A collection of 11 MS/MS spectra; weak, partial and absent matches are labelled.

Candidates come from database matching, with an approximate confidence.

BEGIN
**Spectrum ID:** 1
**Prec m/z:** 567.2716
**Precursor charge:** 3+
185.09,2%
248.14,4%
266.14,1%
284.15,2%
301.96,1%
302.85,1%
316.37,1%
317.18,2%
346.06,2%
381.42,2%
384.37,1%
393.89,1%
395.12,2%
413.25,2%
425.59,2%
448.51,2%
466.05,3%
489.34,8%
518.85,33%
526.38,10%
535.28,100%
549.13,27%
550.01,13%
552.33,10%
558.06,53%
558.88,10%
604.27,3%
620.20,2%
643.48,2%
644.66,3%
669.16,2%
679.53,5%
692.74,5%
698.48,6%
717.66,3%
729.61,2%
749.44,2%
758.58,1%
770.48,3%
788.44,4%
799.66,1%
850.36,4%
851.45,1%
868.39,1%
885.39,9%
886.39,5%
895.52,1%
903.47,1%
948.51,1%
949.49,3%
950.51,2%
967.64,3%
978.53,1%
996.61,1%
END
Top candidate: no confident match

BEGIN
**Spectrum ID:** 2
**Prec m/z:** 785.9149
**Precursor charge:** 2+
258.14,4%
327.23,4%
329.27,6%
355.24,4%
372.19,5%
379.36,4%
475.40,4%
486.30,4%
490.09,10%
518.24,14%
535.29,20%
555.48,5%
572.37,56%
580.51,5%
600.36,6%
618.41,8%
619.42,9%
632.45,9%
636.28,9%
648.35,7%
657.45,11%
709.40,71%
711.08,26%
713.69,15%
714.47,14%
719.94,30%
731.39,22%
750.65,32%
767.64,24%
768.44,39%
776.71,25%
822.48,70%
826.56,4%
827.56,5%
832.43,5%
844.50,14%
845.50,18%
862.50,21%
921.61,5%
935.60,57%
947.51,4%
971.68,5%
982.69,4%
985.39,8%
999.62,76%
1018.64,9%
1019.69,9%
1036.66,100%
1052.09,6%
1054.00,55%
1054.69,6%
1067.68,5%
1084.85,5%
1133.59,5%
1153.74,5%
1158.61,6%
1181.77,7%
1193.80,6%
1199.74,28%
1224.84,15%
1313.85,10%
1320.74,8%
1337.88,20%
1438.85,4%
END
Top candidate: unknown

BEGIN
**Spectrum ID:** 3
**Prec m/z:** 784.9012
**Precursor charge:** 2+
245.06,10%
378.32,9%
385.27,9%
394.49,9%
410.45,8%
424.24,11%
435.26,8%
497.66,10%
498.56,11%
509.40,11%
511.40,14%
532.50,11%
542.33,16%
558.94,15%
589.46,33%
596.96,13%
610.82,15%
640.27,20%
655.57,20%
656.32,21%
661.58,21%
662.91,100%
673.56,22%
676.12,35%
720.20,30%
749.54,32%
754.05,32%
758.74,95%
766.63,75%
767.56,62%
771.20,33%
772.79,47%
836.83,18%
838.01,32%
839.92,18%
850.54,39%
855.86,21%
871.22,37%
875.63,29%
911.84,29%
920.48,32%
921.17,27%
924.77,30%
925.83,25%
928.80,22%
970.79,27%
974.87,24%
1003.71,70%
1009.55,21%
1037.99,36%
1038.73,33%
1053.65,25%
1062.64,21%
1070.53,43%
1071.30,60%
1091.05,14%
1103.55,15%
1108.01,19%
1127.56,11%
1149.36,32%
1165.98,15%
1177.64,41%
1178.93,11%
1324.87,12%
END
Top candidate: no peptide assigned

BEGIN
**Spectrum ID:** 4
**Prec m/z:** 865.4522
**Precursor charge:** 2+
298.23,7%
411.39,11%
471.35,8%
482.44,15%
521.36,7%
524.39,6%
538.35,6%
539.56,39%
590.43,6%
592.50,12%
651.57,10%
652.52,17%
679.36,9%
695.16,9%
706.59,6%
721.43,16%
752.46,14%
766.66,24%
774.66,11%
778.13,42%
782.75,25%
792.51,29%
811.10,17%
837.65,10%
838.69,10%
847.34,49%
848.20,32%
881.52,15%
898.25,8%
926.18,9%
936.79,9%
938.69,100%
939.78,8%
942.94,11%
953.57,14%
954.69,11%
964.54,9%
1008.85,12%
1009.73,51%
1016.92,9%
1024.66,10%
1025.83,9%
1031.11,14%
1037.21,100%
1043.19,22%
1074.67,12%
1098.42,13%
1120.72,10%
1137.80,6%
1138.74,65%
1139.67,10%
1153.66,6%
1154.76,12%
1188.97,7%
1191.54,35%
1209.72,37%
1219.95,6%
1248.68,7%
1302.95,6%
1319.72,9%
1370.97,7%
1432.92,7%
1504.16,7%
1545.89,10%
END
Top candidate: none found

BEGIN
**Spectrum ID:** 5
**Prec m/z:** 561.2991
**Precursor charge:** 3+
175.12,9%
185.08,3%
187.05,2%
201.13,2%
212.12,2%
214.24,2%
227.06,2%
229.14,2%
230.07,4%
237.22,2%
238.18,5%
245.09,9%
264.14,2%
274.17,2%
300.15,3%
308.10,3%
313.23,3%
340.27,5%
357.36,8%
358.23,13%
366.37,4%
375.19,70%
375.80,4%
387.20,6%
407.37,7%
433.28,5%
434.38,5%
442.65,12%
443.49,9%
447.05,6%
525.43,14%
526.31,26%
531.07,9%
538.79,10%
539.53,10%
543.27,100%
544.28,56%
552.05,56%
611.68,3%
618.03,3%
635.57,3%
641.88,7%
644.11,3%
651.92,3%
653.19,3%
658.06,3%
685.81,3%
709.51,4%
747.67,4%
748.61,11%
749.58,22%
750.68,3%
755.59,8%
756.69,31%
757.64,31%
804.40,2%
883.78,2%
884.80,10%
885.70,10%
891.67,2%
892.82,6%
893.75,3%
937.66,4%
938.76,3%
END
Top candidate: unknown

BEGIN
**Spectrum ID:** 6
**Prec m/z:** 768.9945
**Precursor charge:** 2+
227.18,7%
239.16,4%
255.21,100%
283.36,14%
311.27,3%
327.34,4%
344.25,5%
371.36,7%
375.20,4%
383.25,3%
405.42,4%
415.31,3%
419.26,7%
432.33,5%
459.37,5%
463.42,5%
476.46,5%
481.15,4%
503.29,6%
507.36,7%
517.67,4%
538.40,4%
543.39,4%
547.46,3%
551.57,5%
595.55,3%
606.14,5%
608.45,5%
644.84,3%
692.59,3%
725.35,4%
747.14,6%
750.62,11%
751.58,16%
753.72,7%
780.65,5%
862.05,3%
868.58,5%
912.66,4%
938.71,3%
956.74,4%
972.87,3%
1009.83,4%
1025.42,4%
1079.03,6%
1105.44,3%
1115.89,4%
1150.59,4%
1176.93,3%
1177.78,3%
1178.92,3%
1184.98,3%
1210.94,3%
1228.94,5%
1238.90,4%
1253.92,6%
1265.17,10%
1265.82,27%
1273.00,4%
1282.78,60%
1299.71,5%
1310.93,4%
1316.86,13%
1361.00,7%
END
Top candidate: unknown

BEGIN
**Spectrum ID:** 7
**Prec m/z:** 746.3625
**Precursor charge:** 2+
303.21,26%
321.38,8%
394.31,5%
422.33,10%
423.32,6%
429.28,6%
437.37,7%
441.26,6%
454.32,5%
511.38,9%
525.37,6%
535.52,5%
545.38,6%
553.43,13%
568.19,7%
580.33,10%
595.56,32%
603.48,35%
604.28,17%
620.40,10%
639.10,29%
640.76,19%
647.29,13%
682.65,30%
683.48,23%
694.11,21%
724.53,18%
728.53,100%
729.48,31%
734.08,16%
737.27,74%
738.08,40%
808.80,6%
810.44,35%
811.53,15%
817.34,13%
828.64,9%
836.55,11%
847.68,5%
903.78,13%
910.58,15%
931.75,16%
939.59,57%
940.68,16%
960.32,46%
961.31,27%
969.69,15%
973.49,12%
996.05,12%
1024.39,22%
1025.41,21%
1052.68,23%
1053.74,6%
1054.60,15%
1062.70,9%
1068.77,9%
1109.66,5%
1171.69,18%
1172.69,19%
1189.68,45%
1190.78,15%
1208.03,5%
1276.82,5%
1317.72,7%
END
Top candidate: unidentified

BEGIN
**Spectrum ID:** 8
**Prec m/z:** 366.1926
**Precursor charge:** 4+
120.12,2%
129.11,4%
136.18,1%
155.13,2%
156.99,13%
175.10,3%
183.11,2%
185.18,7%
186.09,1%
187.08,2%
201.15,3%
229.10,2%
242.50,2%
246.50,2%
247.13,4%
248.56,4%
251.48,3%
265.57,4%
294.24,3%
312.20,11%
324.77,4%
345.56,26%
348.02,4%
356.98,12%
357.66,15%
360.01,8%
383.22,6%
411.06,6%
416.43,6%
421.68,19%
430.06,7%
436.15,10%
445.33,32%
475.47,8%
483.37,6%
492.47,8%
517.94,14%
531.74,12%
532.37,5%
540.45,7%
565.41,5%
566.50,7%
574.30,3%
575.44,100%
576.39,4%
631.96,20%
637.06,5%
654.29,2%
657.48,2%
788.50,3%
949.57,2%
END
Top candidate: none found

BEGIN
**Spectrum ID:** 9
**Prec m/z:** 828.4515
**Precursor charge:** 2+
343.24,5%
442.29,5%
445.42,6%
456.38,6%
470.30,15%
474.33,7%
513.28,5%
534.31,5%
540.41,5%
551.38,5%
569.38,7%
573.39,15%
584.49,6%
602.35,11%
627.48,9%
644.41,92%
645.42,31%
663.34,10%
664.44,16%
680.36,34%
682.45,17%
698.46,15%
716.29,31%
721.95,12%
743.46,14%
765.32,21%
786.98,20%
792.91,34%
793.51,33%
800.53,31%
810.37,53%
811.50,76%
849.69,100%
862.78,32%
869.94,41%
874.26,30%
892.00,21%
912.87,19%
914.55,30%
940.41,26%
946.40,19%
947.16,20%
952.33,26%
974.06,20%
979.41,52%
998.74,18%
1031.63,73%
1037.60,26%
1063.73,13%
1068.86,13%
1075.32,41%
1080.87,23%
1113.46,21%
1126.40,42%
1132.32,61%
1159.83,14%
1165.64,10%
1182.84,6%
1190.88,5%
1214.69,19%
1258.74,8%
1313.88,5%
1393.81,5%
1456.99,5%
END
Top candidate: VNEVEKQINGADLVK (moderate)
Assignments:
343.24 → b3
442.29 → b4
456.38 → y4-H2O
474.33 → y4
534.31 → y10-H2O++
584.49 → y6-H2O
602.35 → y6
682.45 → b6-NH3
698.46 → y7-H2O
716.29 → y7
721.95 → y13++
940.41 → b8
1037.60 → b9-NH3
1165.64 → b11-NH3
1182.84 → b11
1214.69 → y11
1313.88 → y12
1393.81 → b13-NH3

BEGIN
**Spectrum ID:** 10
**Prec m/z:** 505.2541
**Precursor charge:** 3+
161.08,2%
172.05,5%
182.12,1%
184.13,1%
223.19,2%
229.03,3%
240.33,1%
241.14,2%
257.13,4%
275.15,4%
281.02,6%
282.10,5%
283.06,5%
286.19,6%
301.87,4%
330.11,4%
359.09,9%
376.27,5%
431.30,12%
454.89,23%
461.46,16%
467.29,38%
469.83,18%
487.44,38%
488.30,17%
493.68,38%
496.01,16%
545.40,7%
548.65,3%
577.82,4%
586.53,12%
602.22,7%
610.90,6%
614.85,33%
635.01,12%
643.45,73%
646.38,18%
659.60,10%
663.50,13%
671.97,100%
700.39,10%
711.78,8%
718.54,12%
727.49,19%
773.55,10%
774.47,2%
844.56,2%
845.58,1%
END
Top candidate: not identified

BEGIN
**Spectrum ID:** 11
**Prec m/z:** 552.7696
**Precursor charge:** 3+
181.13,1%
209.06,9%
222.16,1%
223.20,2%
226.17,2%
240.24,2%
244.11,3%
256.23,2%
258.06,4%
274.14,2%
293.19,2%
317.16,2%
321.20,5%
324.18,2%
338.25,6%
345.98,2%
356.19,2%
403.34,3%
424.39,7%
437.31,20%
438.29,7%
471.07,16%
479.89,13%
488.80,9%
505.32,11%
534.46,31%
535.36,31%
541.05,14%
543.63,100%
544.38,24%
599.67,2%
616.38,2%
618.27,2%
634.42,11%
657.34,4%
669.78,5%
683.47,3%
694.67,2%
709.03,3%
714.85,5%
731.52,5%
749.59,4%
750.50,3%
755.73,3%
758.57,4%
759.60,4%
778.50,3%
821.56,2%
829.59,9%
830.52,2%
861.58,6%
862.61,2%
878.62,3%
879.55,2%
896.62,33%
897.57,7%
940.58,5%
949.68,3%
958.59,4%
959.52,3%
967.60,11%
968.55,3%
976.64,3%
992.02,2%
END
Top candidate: no confident match

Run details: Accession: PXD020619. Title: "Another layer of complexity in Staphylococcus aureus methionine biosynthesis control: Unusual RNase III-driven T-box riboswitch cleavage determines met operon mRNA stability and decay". The sample material stems from Staphylococcus aureus subsp. aureus str. Newman. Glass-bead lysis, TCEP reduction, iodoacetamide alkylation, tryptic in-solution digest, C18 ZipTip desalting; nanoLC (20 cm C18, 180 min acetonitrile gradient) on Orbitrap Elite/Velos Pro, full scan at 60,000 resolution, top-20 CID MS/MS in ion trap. Digested with trypsin. Fragments were measured at unit resolution, so match them within 0.5 m/z.